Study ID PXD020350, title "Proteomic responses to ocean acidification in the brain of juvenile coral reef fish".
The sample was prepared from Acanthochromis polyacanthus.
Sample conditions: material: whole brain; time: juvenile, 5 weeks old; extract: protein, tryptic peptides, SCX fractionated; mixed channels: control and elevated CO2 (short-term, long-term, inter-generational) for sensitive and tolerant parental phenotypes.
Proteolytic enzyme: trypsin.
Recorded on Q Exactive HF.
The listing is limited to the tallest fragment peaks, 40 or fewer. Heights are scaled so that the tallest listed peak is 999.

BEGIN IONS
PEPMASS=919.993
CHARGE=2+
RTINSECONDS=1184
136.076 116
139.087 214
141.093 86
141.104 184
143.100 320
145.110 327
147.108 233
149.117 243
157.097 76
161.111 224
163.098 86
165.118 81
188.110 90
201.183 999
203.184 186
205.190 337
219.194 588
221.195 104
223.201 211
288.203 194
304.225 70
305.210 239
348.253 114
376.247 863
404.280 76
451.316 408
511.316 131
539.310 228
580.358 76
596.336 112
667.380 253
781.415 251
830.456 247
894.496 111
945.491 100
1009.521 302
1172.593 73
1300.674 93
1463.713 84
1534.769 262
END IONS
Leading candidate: (itraq8)-AYGANIDYSEK(itraq8) (99%)
Modifications: an iTRAQ 8-plex tag on the N-terminus and an iTRAQ 8-plex tag on K11
Elemental formula: C68[13C]14H127N19[15N]2O26
Intensity explained: 42%
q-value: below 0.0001
Protein match: Sodium/potassium-transporting ATPase subunit beta (A0A3Q1G5Z4)
Residues: 276-286
Organism: Acanthochromis polyacanthus
Order not fixed by the main ion series: none
Fragment annotation: 376.247 b1; 451.316 y1; 1009.521 b7; 667.380 b4; 781.415 b5; 830.456 y4; 305.210 whole tag; 539.310 b2; 511.316 a2; 136.076 imm Y; 348.253 a1; 596.336 b3; 894.496 b6; 945.491 y5; 1300.674 y9; 1463.713 y10; 580.358 y2; 1172.593 b8